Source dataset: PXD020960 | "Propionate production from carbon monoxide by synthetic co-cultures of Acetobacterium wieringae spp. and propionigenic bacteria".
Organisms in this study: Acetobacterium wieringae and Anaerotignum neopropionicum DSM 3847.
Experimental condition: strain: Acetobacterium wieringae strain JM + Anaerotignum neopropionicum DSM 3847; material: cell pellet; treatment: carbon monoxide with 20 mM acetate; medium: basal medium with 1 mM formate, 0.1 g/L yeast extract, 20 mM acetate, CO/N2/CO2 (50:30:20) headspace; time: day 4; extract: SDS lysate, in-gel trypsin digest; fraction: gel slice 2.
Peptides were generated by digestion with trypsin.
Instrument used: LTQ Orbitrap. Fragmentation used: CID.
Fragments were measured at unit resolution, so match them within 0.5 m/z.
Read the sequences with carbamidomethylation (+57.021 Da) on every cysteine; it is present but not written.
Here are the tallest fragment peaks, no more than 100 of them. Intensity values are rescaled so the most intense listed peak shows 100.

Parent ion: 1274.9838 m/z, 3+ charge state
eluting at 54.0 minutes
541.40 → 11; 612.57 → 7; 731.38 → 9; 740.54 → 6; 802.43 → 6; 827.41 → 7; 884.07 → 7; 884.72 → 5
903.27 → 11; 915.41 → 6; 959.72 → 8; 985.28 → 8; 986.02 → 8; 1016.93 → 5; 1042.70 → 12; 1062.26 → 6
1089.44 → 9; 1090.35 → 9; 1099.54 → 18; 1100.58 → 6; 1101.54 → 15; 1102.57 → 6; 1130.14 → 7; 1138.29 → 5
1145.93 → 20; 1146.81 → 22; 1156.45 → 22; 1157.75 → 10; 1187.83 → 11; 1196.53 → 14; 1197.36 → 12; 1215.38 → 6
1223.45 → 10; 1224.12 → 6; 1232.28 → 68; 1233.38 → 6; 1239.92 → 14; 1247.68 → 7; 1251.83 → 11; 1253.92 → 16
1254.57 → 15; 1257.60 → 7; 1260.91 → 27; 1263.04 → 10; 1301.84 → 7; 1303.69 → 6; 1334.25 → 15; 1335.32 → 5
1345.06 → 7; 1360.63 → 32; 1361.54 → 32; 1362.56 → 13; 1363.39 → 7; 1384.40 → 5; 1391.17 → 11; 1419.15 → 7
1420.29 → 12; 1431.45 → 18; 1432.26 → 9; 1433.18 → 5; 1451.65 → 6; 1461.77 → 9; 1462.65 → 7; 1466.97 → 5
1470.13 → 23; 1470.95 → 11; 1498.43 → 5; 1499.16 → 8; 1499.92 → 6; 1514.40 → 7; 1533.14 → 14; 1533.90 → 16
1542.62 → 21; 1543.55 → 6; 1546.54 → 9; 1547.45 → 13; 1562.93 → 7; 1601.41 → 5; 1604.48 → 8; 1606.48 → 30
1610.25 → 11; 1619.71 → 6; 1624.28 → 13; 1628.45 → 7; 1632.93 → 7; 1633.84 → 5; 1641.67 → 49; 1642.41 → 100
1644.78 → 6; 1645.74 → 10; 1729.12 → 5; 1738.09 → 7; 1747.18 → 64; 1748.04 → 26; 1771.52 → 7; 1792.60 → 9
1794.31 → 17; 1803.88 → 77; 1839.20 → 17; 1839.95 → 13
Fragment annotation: 541.40 = y5 | 731.38 = b7 | 740.54 = y8 | 802.43 = b8 | 827.41 = y9 | 915.41 = b9 | 985.28 = y11 | 1042.70 = y12 | 1089.44 = b20^2+ | 1099.54 = y13 | 1100.58 = y13 isotope | 1101.54 = b11 | 1102.57 = b11 isotope | 1145.93 = b21^2+ | 1156.45 = y14 | 1196.53 = b22^2+ | 1215.38 = b12-NH3 | 1232.28 = b23^2+ or b12 | 1239.92 = y26^2+ | 1260.91 = b24^2+ | 1303.69 = y15 | 1334.25 = b25^2+ | 1360.63 = y16 | 1361.54 = y16 isotope | 1391.17 = b27^2+ | 1419.15 = y29^2+ | 1431.45 = y17 | 1432.26 = y17 isotope | 1470.13 = b29^2+ | 1499.16 = b30^2+ | 1533.14 = b31-H2O^2+ | 1542.62 = b31^2+ | 1546.54 = y32^2+ | 1604.48 = y33^2+ | 1606.48 = b33^2+ | 1641.67 = b34^2+ | 1645.74 = y19 | 1747.18 = b36^2+ | 1794.31 = b37-H2O^2+ | 1803.88 = b37^2+ | 1839.20 = b38^2+
Sequence: AAEESKDAIADMIKDTDLLFLTAGM(ox)GGGTGSGAAPIIAK
Assignment confidence: high
Formula: C164H272N42O58S2 | Calculated mass: 3821.9067 Da | Cleavages seen: 24 of 38 | Protein match: Cell division protein FtsZ (ftsZ, A0A1F2PHG6) | Organism: Acetobacterium wieringae | Observed mass: 3821.930 Da